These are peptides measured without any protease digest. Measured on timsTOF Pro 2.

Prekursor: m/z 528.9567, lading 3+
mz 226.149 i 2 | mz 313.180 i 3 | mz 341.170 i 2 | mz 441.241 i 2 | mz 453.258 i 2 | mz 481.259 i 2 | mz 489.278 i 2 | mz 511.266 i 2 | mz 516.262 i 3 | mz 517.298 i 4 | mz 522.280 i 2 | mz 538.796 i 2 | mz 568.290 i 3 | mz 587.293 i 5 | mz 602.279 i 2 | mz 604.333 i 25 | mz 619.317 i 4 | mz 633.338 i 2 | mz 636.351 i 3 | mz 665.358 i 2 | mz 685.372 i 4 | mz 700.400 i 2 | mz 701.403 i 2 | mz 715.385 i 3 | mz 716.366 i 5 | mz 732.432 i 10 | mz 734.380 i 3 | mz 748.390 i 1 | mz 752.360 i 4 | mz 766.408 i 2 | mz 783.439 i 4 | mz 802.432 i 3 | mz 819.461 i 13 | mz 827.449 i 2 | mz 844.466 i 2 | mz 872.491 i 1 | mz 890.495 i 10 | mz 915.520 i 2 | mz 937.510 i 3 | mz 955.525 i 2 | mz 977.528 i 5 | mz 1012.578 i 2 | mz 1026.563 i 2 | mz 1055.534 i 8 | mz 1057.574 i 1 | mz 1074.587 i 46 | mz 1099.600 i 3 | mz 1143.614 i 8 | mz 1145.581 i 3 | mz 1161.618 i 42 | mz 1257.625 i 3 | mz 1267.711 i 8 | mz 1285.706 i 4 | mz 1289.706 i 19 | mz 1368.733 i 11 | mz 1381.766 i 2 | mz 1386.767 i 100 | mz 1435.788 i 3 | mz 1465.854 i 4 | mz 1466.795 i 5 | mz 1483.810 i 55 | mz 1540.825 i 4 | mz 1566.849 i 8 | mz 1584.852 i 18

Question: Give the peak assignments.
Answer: 226.15 int. PK, 313.18 int. PKS, 489.28 y9++, 517.30 y4, 604.33 y5, 636.35 y12-H2O++, 685.37 y13-NH3++, 715.39 y6-NH3, 732.43 y6, 748.39 b8-H2O, 766.41 b8, 802.43 y7-NH3, 819.46 y7, 872.49 y8-H2O, 890.50 y8, 977.53 y9, 1057.57 y10-NH3, 1074.59 y10, 1143.61 y11-H2O, 1161.62 y11, 1289.71 y12, 1368.73 y13-H2O, 1386.77 y13, 1466.80 y14-NH3, 1483.81 y14, 1584.85 precursor

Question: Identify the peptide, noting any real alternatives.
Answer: {"TPPKSPSASKSRLQT": "very high, 99%"}

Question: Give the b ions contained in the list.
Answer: b8.

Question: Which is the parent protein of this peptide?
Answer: Microtubule-associated protein tau (Mapt, P19332), residues 542 to 556 (other genes whose proteins hold it: 1).

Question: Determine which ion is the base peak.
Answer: The ion y13 accounts for m/z 1386.767: the last 13 residues (PKSPSASKSRLQT), charge 1+.